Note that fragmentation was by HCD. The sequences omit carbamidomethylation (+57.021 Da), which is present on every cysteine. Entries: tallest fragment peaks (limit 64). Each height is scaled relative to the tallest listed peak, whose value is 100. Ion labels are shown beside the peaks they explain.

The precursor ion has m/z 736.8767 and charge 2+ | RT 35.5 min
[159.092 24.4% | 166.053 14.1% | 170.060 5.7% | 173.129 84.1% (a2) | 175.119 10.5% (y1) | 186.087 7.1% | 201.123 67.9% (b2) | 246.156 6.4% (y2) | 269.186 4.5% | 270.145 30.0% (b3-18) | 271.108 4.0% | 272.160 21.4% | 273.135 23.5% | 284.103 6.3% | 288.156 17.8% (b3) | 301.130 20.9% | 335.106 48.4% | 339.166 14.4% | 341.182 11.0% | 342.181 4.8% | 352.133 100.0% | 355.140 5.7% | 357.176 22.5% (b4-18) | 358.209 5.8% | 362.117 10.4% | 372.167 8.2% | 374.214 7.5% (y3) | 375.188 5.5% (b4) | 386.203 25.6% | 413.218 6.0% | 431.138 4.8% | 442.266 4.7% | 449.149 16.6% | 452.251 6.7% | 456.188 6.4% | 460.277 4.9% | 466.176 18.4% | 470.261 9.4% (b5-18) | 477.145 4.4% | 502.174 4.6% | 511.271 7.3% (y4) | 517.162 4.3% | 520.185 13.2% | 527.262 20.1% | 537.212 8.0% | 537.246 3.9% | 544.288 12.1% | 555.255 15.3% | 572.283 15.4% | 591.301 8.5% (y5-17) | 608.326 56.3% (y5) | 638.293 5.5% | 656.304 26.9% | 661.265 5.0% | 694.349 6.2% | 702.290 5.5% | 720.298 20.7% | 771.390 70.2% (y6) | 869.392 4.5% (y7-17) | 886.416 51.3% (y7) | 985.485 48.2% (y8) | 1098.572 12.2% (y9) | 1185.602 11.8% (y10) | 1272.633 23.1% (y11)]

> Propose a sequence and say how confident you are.
* SLSSLVDYPHQAR - 99%

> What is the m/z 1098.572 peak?
At m/z 1098.572 the ion is y9, which denotes the last 9 residues (LVDYPHQAR), charge 1+.

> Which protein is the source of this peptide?
Rho GTPase-activating protein 45 (ARHGAP45, Q92619), residues 949 to 961.